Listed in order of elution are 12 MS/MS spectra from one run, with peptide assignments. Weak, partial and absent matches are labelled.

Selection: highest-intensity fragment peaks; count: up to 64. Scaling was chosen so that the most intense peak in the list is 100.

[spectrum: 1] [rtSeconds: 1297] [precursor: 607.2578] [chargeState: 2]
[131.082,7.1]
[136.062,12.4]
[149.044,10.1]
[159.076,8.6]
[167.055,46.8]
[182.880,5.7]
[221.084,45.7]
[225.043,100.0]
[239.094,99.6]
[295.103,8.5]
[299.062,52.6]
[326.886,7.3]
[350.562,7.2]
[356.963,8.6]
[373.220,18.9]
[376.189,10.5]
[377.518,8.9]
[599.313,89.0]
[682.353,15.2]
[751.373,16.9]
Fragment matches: 373.220 y3, 599.313 y5, 159.076 b2, 682.353 y6-H3PO4, 131.082 a2
Peptide: ASSTST[+79.9663]PEPTR, more likely than not

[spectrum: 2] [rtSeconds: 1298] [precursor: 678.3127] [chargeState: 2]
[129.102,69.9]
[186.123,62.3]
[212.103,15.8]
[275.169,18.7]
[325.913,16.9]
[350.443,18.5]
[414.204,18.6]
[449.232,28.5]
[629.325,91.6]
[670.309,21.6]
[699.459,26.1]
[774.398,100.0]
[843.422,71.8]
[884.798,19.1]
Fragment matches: 275.169 y2, 449.232 y4, 774.398 y7, 129.102 y1-H2O, 843.422 y8-H3PO4, 212.103 b3-H2O, 629.325 parent-H3PO4++, 186.123 internal-GK
Peptide: GTAGKS[+79.9663]PDLSSQK, highly likely

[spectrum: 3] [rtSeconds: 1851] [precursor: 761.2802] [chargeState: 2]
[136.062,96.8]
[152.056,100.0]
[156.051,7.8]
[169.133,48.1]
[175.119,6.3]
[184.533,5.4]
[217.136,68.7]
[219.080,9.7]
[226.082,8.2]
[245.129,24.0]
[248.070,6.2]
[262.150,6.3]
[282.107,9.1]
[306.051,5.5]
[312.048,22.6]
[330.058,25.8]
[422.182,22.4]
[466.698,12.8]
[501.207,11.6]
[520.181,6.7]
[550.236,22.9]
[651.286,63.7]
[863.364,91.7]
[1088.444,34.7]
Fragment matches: 175.119 y1, 262.150 y2, 422.182 y3, 550.236 y4, 651.286 y5, 863.364 y7, 245.129 b2, 466.698 y8-H3PO4++, 217.136 a2, 219.080 internal-MS, 248.070 internal-SC[+57.0215]
Peptide: IMSC[+57.0215]S[+79.9663]PDTQC[+57.0215]SR, highly likely

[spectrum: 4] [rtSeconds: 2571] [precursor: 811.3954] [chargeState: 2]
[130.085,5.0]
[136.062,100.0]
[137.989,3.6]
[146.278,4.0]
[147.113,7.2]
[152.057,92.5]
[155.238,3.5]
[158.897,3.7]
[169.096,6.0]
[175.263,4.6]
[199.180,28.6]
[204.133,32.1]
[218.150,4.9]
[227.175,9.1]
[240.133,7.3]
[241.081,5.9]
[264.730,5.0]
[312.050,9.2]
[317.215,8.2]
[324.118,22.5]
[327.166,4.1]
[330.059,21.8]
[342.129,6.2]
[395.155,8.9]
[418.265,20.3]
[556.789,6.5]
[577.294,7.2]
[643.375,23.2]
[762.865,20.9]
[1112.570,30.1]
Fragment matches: 147.113 y1, 204.133 y2, 317.215 y3, 418.265 y4, 643.375 y6, 227.175 b2, 130.085 y1-NH3, 577.294 y11-H3PO4++, 199.180 a2, 327.166 internal-PQT
Peptide: LLSGPSQES[+79.9663]PQTLGK, more likely than not; or LLSGPS[+79.9663]QESPQTLGK, less likely
The peaks do not settle the modification site.

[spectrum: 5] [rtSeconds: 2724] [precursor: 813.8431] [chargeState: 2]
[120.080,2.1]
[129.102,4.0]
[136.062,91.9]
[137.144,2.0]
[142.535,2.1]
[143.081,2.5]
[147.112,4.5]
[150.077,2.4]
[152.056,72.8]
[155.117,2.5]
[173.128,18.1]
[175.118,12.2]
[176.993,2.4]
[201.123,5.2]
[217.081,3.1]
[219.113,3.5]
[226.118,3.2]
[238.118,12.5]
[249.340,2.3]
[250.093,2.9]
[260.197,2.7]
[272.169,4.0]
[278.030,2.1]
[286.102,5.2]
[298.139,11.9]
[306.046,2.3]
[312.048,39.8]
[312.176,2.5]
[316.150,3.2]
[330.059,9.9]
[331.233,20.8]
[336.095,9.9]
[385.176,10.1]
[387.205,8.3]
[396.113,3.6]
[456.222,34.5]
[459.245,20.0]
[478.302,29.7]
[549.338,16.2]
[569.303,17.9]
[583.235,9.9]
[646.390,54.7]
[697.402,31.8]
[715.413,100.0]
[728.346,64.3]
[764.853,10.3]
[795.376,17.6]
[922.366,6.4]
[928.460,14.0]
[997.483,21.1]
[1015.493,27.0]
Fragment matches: 175.118 y1, 312.176 y2, 459.245 y3, 728.346 y6, 928.460 y8, 1015.493 y9, 201.123 b2, 316.150 b3, 456.222 y8-NH3++, 997.483 y9-H2O, 298.139 b3-H2O, 173.128 a2, 764.853 parent-H3PO4++, 396.113 internal-LDS[+79.9663], 120.080 imm. F
Peptide: SLDS[+79.9663]ESISPGDFHR, more likely than not; or S[+79.9663]LDSESISPGDFHR, less likely; or SLDSES[+79.9663]ISPGDFHR, less likely
The peaks do not settle the modification site.

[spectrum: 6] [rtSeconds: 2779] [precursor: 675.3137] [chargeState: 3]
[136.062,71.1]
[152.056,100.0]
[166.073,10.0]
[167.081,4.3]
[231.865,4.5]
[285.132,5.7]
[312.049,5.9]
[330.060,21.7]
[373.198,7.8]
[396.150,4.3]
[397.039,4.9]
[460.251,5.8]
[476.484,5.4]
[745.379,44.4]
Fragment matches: 460.251 y4, 745.379 y7, 373.198 y7++, 285.132 b2
Peptide: FHALSS[+79.9663]PQSPFPSTPTSR, less likely; or FHALSSPQS[+79.9663]PFPSTPTSR, less likely; or FHALS[+79.9663]SPQSPFPSTPTSR, less likely
The peaks do not settle the modification site.

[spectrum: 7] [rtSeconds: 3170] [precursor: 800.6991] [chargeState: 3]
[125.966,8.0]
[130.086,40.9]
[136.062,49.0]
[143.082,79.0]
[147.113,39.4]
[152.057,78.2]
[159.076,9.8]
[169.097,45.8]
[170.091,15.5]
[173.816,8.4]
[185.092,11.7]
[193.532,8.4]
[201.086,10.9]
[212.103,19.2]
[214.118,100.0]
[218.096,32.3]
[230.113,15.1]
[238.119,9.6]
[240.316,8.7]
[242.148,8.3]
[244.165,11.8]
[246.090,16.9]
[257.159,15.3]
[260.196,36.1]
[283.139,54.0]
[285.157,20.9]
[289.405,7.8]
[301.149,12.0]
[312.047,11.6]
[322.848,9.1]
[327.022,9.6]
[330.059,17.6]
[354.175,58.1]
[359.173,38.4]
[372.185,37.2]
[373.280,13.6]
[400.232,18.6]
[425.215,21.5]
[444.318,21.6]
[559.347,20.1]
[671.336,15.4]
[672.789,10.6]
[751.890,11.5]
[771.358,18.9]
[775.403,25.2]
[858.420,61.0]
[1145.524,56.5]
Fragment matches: 147.113 y1, 260.196 y2, 373.280 y3, 444.318 y4, 559.347 y5, 672.789 y12++, 143.082 b2, 214.118 b3, 285.157 b4, 372.185 b5, 771.358 b10, 130.086 y1-NH3, 858.420 y8-H3PO4, 1145.524 y11-H3PO4, 354.175 b5-H2O, 425.215 b6-H2O, 257.159 a4, 159.076 internal-AS, 201.086 internal-AE, 212.103 internal-AAS-H2O, 230.113 internal-AAS, 242.148 internal-AGI, 301.149 internal-AAAS
Peptide: AAAASAAEAGIATTGTEDS[+79.9663]DDALLK, almost certain

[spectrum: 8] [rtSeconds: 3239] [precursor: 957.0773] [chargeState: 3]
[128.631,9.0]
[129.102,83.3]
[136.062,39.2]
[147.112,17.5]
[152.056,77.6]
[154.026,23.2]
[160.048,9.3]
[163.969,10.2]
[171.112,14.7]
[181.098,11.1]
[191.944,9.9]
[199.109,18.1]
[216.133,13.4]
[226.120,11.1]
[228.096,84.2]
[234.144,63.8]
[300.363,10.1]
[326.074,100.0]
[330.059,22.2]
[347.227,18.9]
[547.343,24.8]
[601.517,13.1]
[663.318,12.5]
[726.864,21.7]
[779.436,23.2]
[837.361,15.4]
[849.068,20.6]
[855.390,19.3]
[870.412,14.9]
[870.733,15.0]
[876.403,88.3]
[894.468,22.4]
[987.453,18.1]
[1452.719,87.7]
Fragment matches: 147.112 y1, 234.144 y2, 347.227 y3, 547.343 y5, 779.436 y7, 1452.719 y14, 726.864 y14++, 987.453 y18++, 326.074 b3, 129.102 y1-H2O, 216.133 y2-H2O, 228.096 b3-H3PO4, 171.112 internal-PT-CO, 181.098 internal-PT-H2O, 199.109 internal-PT
Peptide: SGT[+79.9663]PTQDEM[+15.9949]MDKPTSSSVDTMSLLSK, about even; or S[+79.9663]GTPTQDEMM[+15.9949]DKPTSSSVDTMSLLSK, less likely; or S[+79.9663]GTPTQDEM[+15.9949]MDKPTSSSVDTMSLLSK, less likely
The peaks do not settle the modification site.

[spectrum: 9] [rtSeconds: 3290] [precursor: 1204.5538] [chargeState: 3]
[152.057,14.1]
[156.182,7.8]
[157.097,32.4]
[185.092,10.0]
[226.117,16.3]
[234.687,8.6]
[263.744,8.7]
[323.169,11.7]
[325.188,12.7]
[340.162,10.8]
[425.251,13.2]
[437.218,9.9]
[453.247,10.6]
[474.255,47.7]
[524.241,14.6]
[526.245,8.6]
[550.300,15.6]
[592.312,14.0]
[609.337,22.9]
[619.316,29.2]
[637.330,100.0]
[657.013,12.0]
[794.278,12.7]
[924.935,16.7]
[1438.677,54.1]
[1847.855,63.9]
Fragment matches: 474.255 y4, 185.092 b2, 524.241 b5, 637.330 b6, 924.935 y17-H3PO4++, 619.316 b6-H2O, 157.097 a2, 609.337 a6, 226.117 internal-PQ, 323.169 internal-PPQ, 325.188 internal-NIP, 340.162 internal-PQN, 453.247 internal-PQNI, 550.300 internal-PPQNI
Peptide: SPPQNIPNPYLEDTVPINVC[+57.0215]GGHSQQQS[+79.9663]PTEK, about even; or SPPQNIPNPYLEDTVPINVC[+57.0215]GGHS[+79.9663]QQQSPTEK, less likely
The peaks do not settle the modification site.

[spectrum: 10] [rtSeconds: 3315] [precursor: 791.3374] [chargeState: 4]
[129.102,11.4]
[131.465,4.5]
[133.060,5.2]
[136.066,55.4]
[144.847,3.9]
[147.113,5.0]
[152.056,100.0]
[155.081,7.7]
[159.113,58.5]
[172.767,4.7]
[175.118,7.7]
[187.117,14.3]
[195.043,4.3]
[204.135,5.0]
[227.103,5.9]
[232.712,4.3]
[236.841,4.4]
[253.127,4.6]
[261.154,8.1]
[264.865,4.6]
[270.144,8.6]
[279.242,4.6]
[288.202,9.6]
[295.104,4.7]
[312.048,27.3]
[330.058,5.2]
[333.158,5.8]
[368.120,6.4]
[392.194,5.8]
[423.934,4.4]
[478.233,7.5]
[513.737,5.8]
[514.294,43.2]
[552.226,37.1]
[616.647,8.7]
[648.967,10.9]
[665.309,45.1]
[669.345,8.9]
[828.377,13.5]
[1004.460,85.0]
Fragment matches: 147.113 y1, 204.135 y2, 261.154 y3, 392.194 y4, 552.226 y5, 665.309 y6, 333.158 y6++, 828.377 y7, 1004.460 y18++, 368.120 b3, 129.102 y1-H2O, 270.144 b3-H3PO4, 159.113 a2
Peptide: SVT[+79.9663]PDSLGHT[+79.9663]PPARGEEELSNYIC[+57.0215]MGGK, less likely; or S[+79.9663]VTPDSLGHT[+79.9663]PPARGEEELSNYIC[+57.0215]MGGK, less likely; or SVT[+79.9663]PDS[+79.9663]LGHTPPARGEEELSNYIC[+57.0215]MGGK, less likely; or S[+79.9663]VTPDS[+79.9663]LGHTPPARGEEELSNYIC[+57.0215]MGGK, less likely
The peaks do not settle the modification site.

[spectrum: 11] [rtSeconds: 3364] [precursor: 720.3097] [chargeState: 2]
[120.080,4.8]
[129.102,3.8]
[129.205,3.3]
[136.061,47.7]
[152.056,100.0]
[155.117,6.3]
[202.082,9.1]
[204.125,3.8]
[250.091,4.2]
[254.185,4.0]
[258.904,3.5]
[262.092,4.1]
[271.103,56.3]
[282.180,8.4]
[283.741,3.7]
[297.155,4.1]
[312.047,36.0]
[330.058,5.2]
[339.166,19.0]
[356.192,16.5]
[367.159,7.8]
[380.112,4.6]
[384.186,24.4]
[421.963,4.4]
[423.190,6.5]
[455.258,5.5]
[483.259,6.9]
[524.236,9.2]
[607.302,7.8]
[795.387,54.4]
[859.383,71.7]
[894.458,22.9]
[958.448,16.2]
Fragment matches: 423.190 y3, 524.236 y4, 859.383 y7, 958.448 y8, 202.082 b2, 129.102 y1-H2O, 607.302 y5-CH4SO, 795.387 y7-CH4SO, 894.458 y8-CH4SO, 271.103 b3-H3PO4, 384.186 b4-H3PO4, 483.259 b5-H3PO4, 120.080 imm. F
Peptide: SNS[+79.9663]LVSTFTM[+15.9949]EK, highly likely; or S[+79.9663]NSLVSTFTM[+15.9949]EK, less likely
The peaks do not settle the modification site.

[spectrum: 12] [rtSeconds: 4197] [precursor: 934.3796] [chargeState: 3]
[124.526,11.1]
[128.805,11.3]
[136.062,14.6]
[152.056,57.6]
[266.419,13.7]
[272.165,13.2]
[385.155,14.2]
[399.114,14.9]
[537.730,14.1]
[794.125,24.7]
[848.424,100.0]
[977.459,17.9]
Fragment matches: 848.424 y7, 977.459 y8, 272.165 b3
Peptide: TGIPS[+79.9663]GDELDS[+79.9663]FETNTEPDFNISR, less likely; or TGIPSGDELDS[+79.9663]FET[+79.9663]NTEPDFNISR, less likely; or TGIPS[+79.9663]GDELDSFET[+79.9663]NTEPDFNISR, less likely; or TGIPSGDELDS[+79.9663]FETNT[+79.9663]EPDFNISR, less likely
The peaks do not settle the modification site.

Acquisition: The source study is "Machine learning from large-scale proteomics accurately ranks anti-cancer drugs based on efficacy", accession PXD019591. The origin of the sample is Homo sapiens. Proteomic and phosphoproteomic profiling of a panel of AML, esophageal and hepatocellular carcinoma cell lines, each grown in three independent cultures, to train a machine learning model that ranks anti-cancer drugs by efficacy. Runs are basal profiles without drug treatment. Sample details: material: cancer cell line. Enzymatic digestion was performed using trypsin. Data acquired on Q Exactive Plus.